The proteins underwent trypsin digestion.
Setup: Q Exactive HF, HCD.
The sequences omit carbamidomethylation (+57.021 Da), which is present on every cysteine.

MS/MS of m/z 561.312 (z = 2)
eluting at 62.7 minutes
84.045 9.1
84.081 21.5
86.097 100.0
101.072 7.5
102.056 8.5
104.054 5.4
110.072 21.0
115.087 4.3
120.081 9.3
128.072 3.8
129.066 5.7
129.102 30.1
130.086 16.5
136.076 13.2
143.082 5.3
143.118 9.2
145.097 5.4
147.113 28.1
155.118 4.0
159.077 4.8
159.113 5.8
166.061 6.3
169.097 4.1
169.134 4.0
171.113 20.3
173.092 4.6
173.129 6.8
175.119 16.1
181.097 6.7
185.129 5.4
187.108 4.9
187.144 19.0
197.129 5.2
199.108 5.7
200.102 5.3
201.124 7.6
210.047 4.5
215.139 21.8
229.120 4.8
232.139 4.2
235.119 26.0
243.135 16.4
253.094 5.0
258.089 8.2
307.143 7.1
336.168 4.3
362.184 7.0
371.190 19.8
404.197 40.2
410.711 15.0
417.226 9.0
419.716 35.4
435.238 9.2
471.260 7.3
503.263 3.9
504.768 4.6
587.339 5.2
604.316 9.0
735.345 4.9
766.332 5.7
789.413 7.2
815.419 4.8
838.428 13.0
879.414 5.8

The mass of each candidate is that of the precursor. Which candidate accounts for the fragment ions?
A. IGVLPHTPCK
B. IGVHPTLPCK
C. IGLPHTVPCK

C, peptide IGLPHTVPCK. Totals of matched b and y ions: 5 for A, 5 for B and 10 for C.

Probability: 99%
Assignments: [(84.08, "immonium K-NH3"), (86.10, "immonium L/I"), (110.07, "immonium H"), (129.10, "y1-H2O"), (130.09, "y1-NH3"), (143.12, "a2"), (147.11, "y1"), (169.13, "internal VP-CO"), (171.11, "b2"), (173.13, "internal TV-CO"), (197.13, "internal VP"), (201.12, "internal TV"), (235.12, "internal PH"), (258.09, "internal PC"), (307.14, "y2"), (336.17, "internal PHT"), (362.18, "y6-H2O²⁺"), (371.19, "y6²⁺"), (404.20, "y3"), (410.71, "y7-H2O²⁺"), (419.72, "y7²⁺"), (435.24, "internal PHTV"), (503.26, "y4"), (504.77, "y9²⁺"), (604.32, "y5"), (838.43, "y7")]